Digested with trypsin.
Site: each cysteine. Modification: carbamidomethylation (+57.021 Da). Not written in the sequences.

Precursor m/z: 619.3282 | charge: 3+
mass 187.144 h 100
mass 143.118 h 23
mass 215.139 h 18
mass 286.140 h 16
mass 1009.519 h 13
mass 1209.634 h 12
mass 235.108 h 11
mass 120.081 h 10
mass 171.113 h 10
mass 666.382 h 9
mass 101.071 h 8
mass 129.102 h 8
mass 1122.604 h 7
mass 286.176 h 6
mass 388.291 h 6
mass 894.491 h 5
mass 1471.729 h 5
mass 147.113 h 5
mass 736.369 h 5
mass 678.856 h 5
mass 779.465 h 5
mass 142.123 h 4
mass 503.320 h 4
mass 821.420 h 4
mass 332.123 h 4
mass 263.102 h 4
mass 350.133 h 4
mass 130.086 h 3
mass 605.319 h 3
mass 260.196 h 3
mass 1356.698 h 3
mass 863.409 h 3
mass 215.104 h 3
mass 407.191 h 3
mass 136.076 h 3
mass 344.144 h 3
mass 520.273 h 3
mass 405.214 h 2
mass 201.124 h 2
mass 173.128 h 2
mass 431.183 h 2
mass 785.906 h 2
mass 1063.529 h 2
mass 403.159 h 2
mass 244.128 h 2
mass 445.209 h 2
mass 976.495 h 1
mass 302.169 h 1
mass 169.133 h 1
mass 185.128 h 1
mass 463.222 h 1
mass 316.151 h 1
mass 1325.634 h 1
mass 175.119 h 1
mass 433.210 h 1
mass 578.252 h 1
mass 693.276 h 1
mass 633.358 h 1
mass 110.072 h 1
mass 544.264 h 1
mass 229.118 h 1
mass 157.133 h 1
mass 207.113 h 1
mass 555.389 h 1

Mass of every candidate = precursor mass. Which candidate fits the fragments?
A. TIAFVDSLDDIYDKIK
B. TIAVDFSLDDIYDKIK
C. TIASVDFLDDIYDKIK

B; TIAVDFSLDDIYDKIK.

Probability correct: 99%
Explained peaks: y_1 at 147.113, y_2 at 260.196, y_3 at 388.291, y_4 at 503.320, y_5 at 666.382, y_6 at 779.465, y_7 at 894.491, y_8 at 1009.519, y_9 at 1122.604, y_10 at 1209.634, y_10^2+ at 605.319, y_11 at 1356.698, y_11^2+ at 678.856, y_12 at 1471.729, y_12^2+ at 736.369, y_13^2+ at 785.906, y_14^2+ at 821.420, b_2 at 215.139, b_3 at 286.176, y_1-H2O at 129.102, y_1-NH3 at 130.086, a_2 at 187.144, int(AV-CO) at 143.118, int(IA-CO) at 157.133, int(AV) at 171.113, int(SL-CO) at 173.128, int(IA) at 185.128, int(SL) at 201.124, int(FS-CO) at 207.113, int(VD) at 215.104, int(LD) at 229.118, int(FS) at 235.108, int(DK) at 244.128, int(DF) at 263.102, int(AVD) at 286.140, int(SLD) at 316.151, int(DFS-H2O) at 332.123, int(LDD) at 344.144, int(DFS) at 350.133, int(YDK) at 407.191, int(AVDF) at 433.210, int(DFSL) at 463.222, int(IYDK) at 520.273, imm(F) at 120.081, imm(Y) at 136.076